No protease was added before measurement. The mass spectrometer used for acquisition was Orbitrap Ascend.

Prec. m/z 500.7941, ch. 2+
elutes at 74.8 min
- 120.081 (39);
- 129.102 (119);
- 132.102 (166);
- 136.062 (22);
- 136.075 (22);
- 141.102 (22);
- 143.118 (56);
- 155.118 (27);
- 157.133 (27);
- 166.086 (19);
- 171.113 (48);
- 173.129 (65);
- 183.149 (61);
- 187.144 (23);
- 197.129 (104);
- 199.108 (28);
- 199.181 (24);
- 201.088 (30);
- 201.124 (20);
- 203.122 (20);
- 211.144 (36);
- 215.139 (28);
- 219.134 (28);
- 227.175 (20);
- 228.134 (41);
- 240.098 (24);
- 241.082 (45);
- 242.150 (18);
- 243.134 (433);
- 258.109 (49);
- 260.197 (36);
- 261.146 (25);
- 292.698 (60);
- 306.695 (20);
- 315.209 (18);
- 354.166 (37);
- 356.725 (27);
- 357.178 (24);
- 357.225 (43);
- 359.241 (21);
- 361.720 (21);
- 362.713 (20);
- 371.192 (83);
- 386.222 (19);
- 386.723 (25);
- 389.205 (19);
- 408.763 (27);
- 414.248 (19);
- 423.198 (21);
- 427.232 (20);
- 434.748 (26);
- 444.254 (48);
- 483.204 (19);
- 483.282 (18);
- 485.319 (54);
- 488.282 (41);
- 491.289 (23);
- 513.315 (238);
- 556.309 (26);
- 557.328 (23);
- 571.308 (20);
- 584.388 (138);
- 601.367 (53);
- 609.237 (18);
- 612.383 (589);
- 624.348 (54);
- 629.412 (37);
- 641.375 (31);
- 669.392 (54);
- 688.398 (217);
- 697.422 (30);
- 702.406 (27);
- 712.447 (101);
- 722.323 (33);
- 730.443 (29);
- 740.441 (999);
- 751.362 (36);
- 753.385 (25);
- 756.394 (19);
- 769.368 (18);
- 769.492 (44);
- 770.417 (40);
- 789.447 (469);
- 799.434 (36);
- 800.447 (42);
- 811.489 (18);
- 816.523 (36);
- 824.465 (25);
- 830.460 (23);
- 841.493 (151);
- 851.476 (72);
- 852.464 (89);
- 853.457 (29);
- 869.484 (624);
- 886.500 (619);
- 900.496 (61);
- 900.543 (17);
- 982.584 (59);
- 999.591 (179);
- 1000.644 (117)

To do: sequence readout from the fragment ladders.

The precursor at m/z 500.7941, charge 2+, has a neutral mass of 999.574 Da.

y series read C-terminus first; origin at water plus a proton (19.018):
y1 132.102: +113.084 = L/I
y2 261.146: +129.044 = E
y3 389.205: +128.059 = Q
MH+ exceeds the last y ion by 611.38, corresponding to a gap, not read here

Take a proton (1.007) as the start and read the b series from the N-terminus:
b2 201.124: +200.117 = perhaps L/I + S, or T + V (order unknown)
b3 357.225: +156.101 = R
b4 414.248: +57.023 = G
b5 513.315: +99.067 = V
b6 612.383: +99.068 = V
b7 740.441: +128.058 = Q
b8 869.484: +129.043 = E
Last b ion to MH+ minus water: 113.09 = L/I

These steps get as far as <200.117>RGVVQEL, leaving the gaps open. L = Leu or Ile.

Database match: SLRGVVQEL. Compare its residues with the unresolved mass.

200.117 = SL (calculated 200.116)
Calculated mass 999.571 Da; observed 999.574 Da.

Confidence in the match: 99%
Peak labels:
y1	132.102
a2	173.129
b2	201.124
internal VQ	228.134
internal QE-H2O	240.098
y2-H2O	243.134
internal QE	258.109
y2	261.146
b6^2+	306.695
internal VQE	357.178
b3	357.225
b7-H2O^2+	361.720
y3-H2O	371.192
y3	389.205
b4	414.248
a5	485.319
b5	513.315
a6	584.388
b6	612.383
a7	712.447
b7	740.441
a8	841.493
b8-H2O	851.476
b8-NH3	852.464
b8	869.484